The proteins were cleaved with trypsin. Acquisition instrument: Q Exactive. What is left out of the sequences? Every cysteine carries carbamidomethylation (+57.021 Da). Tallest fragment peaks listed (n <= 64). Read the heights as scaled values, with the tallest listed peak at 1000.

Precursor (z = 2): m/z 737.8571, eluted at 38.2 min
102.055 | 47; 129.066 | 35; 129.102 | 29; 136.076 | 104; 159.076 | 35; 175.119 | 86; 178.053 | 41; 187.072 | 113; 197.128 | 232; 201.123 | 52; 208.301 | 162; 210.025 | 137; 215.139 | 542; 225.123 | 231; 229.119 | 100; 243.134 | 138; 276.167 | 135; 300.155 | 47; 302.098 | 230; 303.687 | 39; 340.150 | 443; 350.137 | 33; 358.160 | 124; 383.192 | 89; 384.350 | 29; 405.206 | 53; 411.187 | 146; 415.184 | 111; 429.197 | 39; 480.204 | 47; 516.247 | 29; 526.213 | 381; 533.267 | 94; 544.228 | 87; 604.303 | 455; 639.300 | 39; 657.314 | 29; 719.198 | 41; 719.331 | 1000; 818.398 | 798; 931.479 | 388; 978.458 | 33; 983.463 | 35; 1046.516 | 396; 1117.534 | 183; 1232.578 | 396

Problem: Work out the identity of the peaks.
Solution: 719.331: y(6), 818.398: y(7), 215.139: a(2), 604.303: y(5), 340.150: b(3)-H2O, 1046.516: y(9), 1232.578: y(11), 931.479: y(8), 526.213: b(5)-H2O, 225.123: b(2)-H2O, 302.098: int DAD, 1117.534: y(10), 411.187: b(4)-H2O, 243.134: b(2), 276.167: y(2), 358.160: b(3), 187.072: int DA, 415.184: int LDAD, 229.119: int LD, 533.267: y(4), 544.228: b(5), 175.119: y(1), 405.206: y(3), 201.123: int LD-CO, 300.155: int LDA, 102.055: a(1), 639.300: b(6)-H2O, 429.197: b(4), 159.076: int DA-CO, 516.247: y(4)-NH3, 657.314: b(6)

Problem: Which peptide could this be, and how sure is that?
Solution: ELDADLVDAQETR
ID confidence: almost certain

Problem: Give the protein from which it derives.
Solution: DNA topoisomerase 1 (topA, A0A9R0P769), residues 157 to 169.

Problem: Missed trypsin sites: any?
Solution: None present.